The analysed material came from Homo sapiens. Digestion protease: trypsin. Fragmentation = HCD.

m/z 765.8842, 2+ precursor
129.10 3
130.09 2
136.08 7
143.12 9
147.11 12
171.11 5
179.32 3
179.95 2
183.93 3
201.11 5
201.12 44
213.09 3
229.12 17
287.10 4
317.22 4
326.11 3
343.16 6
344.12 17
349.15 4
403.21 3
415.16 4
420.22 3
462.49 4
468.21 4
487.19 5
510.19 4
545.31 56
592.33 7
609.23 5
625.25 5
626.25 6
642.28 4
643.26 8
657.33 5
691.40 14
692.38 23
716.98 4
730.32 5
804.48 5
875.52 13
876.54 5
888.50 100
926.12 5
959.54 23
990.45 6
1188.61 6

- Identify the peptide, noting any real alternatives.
  DINDNAPVFPMAVK (prob. 0.99)

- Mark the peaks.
  129.10 (y1-H2O); 130.09 (y1-NH3); 143.12 (int. AV-CO); 147.11 (y1); 171.11 (int. AV); 201.12 (a2); 229.12 (b2); 317.22 (y3); 343.16 (b3); 344.12 (int. NDN); 415.16 (int. NDNA); 545.31 (y5); 625.25 (b6-H2O); 626.25 (b6-NH3); 643.26 (b6); 692.38 (y6); 888.50 (y8); 959.54 (y9); 1188.61 (y11)

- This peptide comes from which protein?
  Protocadherin alpha-3 (PCDHA3, Q9Y5H8), residues 125 to 138.

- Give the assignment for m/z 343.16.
  The signal at m/z 343.16 corresponds to b3, namely the first 3 residues (DIN), charge 1+.

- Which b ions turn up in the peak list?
  b2, b3 and b6.

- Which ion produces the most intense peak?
  The m/z 888.50 peak is y8, meaning the last 8 residues (PVFPMAVK), charge 1+.